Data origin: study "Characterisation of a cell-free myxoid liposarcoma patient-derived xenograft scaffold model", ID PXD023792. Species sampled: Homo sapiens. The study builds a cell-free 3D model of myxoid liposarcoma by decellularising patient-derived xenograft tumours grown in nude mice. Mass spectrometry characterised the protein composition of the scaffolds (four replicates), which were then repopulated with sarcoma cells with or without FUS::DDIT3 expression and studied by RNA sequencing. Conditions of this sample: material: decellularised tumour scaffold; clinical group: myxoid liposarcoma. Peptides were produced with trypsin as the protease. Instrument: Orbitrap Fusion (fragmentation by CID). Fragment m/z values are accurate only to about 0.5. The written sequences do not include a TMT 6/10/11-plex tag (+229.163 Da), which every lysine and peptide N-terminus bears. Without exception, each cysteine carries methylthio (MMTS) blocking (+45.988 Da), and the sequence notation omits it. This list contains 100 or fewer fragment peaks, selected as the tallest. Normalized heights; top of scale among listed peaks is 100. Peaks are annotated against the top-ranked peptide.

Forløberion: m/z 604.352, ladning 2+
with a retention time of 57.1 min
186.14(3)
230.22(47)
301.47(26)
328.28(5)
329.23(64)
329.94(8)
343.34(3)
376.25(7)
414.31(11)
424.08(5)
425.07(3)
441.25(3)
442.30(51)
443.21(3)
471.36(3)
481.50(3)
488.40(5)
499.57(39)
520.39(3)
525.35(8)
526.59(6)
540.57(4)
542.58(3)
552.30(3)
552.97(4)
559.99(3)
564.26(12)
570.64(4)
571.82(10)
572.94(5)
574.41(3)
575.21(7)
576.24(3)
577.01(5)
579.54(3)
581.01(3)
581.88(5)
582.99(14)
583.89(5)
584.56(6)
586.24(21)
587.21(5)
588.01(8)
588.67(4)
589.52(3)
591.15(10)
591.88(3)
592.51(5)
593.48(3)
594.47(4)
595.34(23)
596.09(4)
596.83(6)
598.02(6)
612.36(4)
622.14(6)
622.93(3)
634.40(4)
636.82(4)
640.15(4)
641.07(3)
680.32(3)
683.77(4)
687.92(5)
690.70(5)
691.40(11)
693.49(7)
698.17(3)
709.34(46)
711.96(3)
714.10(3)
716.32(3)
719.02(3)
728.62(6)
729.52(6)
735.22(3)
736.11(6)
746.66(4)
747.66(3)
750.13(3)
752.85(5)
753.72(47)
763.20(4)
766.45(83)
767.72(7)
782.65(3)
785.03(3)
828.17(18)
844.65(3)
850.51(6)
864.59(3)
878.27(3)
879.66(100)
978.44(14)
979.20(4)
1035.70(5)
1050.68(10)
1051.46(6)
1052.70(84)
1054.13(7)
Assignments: 376.25 -> y1; 525.35 -> y2; 612.36 -> y3; 709.34 -> y4; 766.45 -> y5; 879.66 -> y6; 329.23 -> b1; 442.30 -> b2; 499.57 -> b3; 691.40 -> y4-18; 301.47 -> a1; 414.31 -> a2; 471.36 -> a3; 443.21 -> b2 isotope
Call: VLGPSCK 99%
PTMs: only the fixed ones; Formula: C47[13C]8H96N10[15N]2O13S2; Calculated mass: 1206.6870 Da; Share of listed intensity explained: 42%; Backbone bonds with an ion: 6 of 6; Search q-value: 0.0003; Source protein: Gamma-adducin (ADD3, Q9UEY8); Position in protein: 281-287; Organism: Homo sapiens; Residues the ladder does not order: none